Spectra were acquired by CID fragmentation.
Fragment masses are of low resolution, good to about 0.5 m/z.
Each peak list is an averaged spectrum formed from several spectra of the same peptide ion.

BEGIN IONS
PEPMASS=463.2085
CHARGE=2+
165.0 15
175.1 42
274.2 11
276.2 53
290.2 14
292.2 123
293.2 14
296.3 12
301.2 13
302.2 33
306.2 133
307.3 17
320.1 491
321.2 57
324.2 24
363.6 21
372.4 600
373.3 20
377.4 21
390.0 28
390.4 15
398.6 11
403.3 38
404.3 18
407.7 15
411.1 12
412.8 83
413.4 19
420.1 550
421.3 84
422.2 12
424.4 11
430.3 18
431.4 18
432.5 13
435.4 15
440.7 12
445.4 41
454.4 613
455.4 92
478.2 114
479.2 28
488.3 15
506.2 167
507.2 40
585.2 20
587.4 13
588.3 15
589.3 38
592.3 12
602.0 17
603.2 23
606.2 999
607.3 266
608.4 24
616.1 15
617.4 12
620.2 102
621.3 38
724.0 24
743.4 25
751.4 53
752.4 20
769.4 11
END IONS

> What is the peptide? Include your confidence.
Q[Gln->pyro-Glu]AHWNMR
ID confidence: secure

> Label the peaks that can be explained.
175.1 y1; 292.2 a3; 302.2 b3-H2O; 306.2 y2; 320.1 b3; 372.4 y5²⁺; 420.1 y3; 421.3 y3 isotope; 454.4 parent-H2O²⁺; 478.2 a4; 506.2 b4; 507.2 b4 isotope; 589.3 y4-NH3; 603.2 b5-NH3; 606.2 y4; 607.3 y4 isotope; 620.2 b5; 621.3 b5 isotope; 743.4 y5; 751.4 b6; 752.4 b6 isotope

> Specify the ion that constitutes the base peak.
At m/z 606.2: y4, corresponding to the last 4 residues (WNMR), charge 1+.

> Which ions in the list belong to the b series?
b3, b4, b5 and b6.